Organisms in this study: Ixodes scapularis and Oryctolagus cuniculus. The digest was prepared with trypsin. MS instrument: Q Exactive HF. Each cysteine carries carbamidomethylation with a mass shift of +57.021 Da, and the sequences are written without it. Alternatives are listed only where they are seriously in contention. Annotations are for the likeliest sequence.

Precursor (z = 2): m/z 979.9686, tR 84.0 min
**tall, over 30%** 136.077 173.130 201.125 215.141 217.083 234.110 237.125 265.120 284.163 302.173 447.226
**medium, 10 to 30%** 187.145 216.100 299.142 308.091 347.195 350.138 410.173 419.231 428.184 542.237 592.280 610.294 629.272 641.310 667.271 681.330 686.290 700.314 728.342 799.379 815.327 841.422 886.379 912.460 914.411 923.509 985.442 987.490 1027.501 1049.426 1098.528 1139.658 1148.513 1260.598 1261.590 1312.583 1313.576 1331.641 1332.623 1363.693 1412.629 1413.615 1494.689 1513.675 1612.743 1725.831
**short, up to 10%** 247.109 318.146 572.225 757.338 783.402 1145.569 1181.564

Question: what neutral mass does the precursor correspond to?
1957.923 Da, i.e. (m/z − 1.00728) × 2.

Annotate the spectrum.
234.110 is y2, 173.130 is a2, 284.163 is b3-18, 201.125 is b2, 237.125 is internal TY-28, 136.077 is imm. Y, 265.120 is internal TY, 302.173 is b3, 217.083 is y2-17, 447.226 is b4-18, 215.141 is internal IT, 1612.743 is b15, 1331.641 is y13, 1313.576 is b12, 428.184 is internal TYY, 1513.675 is b14, 1725.831 is b16, 610.294 is b5-18, 912.460 is y8-18, 1494.689 is y14, 187.145 is internal IT-28, 216.100 is y2-18, 1260.598 is y12, 987.490 is y9, 347.195 is y3, 410.173 is internal TYY-18, 681.330 is b6-18, 350.138 is internal YAD, 783.402 is y7, 1145.569 is y11, 757.338 is b14(2+), 247.109 is internal TY-18

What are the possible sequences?
#1 TVTYYADASGFHAEVITN [0.99]

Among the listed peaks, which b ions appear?
b2, b3, b12, b14, b15 and b16.

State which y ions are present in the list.
y2, y3, y7, y9, y11, y12, y13 and y14.

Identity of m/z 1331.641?
The ion at m/z 1331.641 is y13, corresponding to the last 13 residues (ADASGFHAEVITN), charge 1+.